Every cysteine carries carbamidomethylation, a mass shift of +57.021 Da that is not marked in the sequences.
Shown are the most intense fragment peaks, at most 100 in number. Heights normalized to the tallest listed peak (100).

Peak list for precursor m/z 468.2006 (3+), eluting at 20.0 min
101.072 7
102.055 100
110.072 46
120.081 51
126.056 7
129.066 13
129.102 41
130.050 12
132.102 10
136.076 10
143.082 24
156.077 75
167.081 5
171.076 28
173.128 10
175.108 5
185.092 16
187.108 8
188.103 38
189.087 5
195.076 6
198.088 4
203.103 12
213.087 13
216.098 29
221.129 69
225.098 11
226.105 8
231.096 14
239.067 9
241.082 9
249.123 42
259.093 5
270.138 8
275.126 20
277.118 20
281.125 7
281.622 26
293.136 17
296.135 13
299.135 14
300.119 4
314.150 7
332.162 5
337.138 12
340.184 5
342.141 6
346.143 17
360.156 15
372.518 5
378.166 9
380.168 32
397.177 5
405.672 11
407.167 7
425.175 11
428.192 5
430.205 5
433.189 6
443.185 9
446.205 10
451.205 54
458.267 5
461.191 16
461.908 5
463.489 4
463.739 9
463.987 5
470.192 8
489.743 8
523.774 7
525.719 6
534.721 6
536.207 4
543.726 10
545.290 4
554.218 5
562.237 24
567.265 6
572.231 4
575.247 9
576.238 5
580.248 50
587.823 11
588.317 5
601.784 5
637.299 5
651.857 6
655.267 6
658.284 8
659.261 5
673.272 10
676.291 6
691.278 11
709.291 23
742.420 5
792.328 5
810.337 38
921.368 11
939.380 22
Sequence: NTTFETEEASHH
Conf.: very strong, 99%
PTMs: none
Chemical formula: C58H83N17O24
Calculated monoisotopic mass: 1401.5797 Da
Error: +0.2 ppm
Backbone bonds with an ion: 10 of 11
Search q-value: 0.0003
Protein match: Septin-8 (SEPTIN8, Q92599)
Taxon: Homo sapiens
Precursor neutral mass: 1401.580 Da
Residues whose order the peaks leave open: N1-T2
Identified fragments:
y1 156.077
y2 293.136
y3 380.168
y4 451.205
y4^2 226.105
y5 580.248
y6 709.291
y7 810.337
y7^2 405.672
y8 939.380
y8^2 470.192
y9^2 543.726
b2 216.098
y2-H2O 275.126
y5-H2O 562.237
y5-H2O^2 281.622
y6-H2O 691.278
y6-H2O^2 346.143
y7-H2O 792.328
y8-H2O 921.368
y8-H2O^2 461.191
y9-H2O^2 534.721
b2-H2O 198.088
b3-H2O 299.135
b3-NH3 300.119
b4-H2O 446.205
b5-H2O 575.247
b6-H2O 676.291
a2 188.103
internal TT-CO 175.108
internal TT-H2O 185.092
internal TT 203.103
internal ET-H2O 213.087
internal TF-CO 221.129
internal SH 225.098
internal ET 231.096
internal EE-H2O 241.082
internal TF 249.123
internal EE 259.093
internal FE 277.118
internal ASH 296.135
internal TFE-H2O 360.156
internal TFE 378.166
internal EASH 425.175
imm E 102.055
imm H 110.072
imm F 120.081

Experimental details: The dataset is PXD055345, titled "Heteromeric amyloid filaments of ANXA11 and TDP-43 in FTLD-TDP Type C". Origin (species): Homo sapiens. Sample details: material: prefrontal cortex, sarkosyl-insoluble filament extract; clinical group: FTLD-TDP type C; extract: sarkosyl-insoluble, chymotrypsin digest; fraction: 1. Digested with chymotrypsin. Measured on Q Exactive Plus (HCD).